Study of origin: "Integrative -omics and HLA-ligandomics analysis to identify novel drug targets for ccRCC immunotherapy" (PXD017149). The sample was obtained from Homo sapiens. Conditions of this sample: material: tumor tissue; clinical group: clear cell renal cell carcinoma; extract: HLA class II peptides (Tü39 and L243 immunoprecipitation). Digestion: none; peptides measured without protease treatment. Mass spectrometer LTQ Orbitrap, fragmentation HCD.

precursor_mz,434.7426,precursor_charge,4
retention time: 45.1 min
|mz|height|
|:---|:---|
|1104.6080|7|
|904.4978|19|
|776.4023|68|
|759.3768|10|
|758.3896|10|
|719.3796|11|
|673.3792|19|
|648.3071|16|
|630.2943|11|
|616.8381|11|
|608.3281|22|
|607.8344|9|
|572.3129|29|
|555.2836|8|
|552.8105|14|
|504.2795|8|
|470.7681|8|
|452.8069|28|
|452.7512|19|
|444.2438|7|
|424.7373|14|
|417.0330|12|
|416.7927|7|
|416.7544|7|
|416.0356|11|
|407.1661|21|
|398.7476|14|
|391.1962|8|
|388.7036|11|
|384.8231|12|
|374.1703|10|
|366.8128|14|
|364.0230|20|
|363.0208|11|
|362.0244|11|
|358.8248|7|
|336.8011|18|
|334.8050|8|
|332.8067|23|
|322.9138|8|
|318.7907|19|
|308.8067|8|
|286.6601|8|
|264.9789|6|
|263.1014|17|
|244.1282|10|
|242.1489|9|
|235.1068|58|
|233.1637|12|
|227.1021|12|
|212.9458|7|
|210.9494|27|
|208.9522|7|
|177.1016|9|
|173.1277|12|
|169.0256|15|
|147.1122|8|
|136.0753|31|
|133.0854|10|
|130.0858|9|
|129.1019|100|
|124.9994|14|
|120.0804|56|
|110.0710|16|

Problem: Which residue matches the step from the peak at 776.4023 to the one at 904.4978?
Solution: Observed difference: 128.0955. Matching residue: lysine (K). Residue mass: 128.0950.

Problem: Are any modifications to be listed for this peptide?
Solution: No reportable modification.

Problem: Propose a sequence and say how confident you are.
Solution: KDFLQSLKGFPRGDK (99%)

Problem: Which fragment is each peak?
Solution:
| m/z | ion |
|---|---|
| 147.1122 | y1 |
| 572.3129 | y5 |
| 286.6601 | y5^2 |
| 776.4023 | y7 |
| 388.7036 | y7^2 |
| 904.4978 | y8 |
| 452.7512 | y8^2 |
| 1104.6080 | y10 |
| 552.8105 | y10^2 |
| 616.8381 | y11^2 |
| 673.3792 | y12^2 |
| 244.1282 | b2 |
| 391.1962 | b3 |
| 504.2795 | b4 |
| 129.1019 | y1-18 |
| 130.0858 | y1-17 |
| 555.2836 | y5-17 |
| 758.3896 | y7-18 |
| 759.3768 | y7-17 |
| 607.8344 | y11-18^2 |
| 608.3281 | y11-17^2 |
| 227.1021 | b2-17 |
| 374.1703 | b3-17 |
| 120.0804 | F immonium |

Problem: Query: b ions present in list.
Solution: b2, b3 and b4.

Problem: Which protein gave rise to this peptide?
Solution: Alpha-2-antiplasmin (SERPINF2, P08697), residues 454 to 468.

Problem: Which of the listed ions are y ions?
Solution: y1, y5, y7, y8, y10, y11 and y12.

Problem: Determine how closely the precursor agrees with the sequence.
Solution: The calculated value is m/z 434.7427, and the resulting error is -0.2 ppm.